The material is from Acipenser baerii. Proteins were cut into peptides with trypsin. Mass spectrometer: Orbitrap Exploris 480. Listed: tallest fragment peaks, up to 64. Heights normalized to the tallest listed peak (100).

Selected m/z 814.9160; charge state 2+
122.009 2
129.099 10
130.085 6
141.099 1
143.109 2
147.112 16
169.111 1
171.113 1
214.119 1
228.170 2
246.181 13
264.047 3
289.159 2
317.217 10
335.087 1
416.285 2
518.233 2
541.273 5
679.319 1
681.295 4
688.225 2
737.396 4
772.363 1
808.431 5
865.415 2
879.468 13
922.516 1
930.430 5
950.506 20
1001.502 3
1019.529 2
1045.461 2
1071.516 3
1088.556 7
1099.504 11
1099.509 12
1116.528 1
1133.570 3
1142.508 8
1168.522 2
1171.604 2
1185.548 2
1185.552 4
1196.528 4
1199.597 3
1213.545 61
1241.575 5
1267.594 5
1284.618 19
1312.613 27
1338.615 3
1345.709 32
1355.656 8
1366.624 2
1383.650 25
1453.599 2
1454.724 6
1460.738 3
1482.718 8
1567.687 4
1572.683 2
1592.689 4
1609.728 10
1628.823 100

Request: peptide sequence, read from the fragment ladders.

A precursor at m/z 814.9160 with charge 2+ means a neutral mass of 1627.817 Da.

y ladder as read from the C-terminus, with water plus a proton (19.018) as the base:
y1 147.112: +128.094 = K
y2 246.181: +99.069 = V
y3 317.217: +71.036 = A
y4 416.285: +99.068 = V
y? 1088.556: +672.271 = an unread stretch
y? 1345.709: +257.153 = tentatively E + K, or R + T, order unknown
y? 1460.738: +115.029 = D
MH+ - last y ion: 168.09 = tentatively A + P, order unknown

b series | from N-terminus | start H+ (1.007):
b? 541.273: +540.266 = an unread stretch
b? 737.396: +196.123 = tentatively P + V, order unknown
b? 808.431: +71.035 = A
b? 879.468: +71.037 = A
b? 950.506: +71.038 = A
b? 1099.504: +148.998 = C(+45.99)
b? 1213.545: +114.041 = N
b? 1312.613: +99.068 = V
b? 1383.650: +71.037 = A
b? 1482.718: +99.068 = V
(MH+ - H2O) less the final b ion: 128.10 = K

These steps get as far as <168.09>D<257.153><196.123>AAAC(mmts)NVAVK, leaving the gaps open.

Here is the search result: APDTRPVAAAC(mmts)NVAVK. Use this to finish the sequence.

168.09 = AP (calculated 168.090)
257.153 = TR (calculated 257.149)
196.123 = PV (calculated 196.121)
Calculated mass 1627.817 Da; observed 1627.817 Da.

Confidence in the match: confident
What each peak is: y1-NH3 at 130.085; y1 at 147.112; internal VA at 171.113; internal NV at 214.119; y2-H2O at 228.170; y2 at 246.181; internal C(mmts)N at 264.047; y3 at 317.217; y4 at 416.285; b5 at 541.273; b7 at 737.396; b8 at 808.431; b9 at 879.468; a10 at 922.516; b10 at 950.506; y11 at 1088.556; b11 at 1099.504; a12 at 1185.548; b12-NH3 at 1196.528; b12 at 1213.545; a13 at 1284.618; b13 at 1312.613; y13 at 1345.709; a14 at 1355.656; b14-NH3 at 1366.624; b14 at 1383.650; a15 at 1454.724; y14 at 1460.738; b15 at 1482.718; p at 1628.823